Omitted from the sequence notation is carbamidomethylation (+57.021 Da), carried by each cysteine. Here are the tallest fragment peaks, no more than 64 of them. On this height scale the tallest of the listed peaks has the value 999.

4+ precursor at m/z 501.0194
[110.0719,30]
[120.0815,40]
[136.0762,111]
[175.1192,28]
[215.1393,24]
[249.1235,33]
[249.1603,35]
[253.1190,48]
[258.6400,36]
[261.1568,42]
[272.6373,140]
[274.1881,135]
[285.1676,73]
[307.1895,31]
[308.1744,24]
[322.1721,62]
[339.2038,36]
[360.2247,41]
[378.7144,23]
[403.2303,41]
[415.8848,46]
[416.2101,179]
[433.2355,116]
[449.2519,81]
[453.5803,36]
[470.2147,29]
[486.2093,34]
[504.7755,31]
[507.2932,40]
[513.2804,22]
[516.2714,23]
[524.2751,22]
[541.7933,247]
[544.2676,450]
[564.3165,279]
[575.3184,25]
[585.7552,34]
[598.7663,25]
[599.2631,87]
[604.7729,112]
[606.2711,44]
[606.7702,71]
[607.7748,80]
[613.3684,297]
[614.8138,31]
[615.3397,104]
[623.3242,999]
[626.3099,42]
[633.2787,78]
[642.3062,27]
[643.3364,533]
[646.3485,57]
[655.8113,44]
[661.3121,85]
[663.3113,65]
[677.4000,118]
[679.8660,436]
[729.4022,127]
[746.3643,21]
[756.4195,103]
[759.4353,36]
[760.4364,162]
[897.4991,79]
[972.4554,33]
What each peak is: y1+ (175.1192), y2+ (274.1881), y3+ (403.2303), y5+ (613.3684), y5++ (307.1895), y6+ (760.4364), y7+ (897.4991), y7++ (449.2519), y8++ (513.2804), y9++ (541.7933), y10++ (623.3242), y10+++ (415.8848), y11++ (679.8660), y11+++ (453.5803), y12++ (729.4022), b2+ (285.1676), b3+ (416.2101), b4+ (544.2676), b4++ (272.6373), b5+ (643.3364), b5++ (322.1721), b6+ (756.4195), b6++ (378.7144), y10-NH3++ (614.8138), b5-NH3+ (626.3099), a4+ (516.2714), a5+ (615.3397), internal GQHF (470.2147), internal YGQH (486.2093), imm(H) (110.0719), imm(F) (120.0815), imm(Y) (136.0762)
Top candidate: RQMQVLYGQHFPIEVR
Match confidence: 99%
Elemental formula: C90H141N27O23S | Error: +3.5 ppm | Share of listed intensity explained: 72% | Backbone bonds with an ion: 13 of 15 | From protein: Signal transducer and activator of transcription 5A (STAT5A, P42229) | Organism: Homo sapiens | Measured neutral mass: 2000.048 Da | Residues the ladder does not order: R1-Q2, P12-I13

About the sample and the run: Sample source (organism): Homo sapiens. Which fragmentation method? HCD.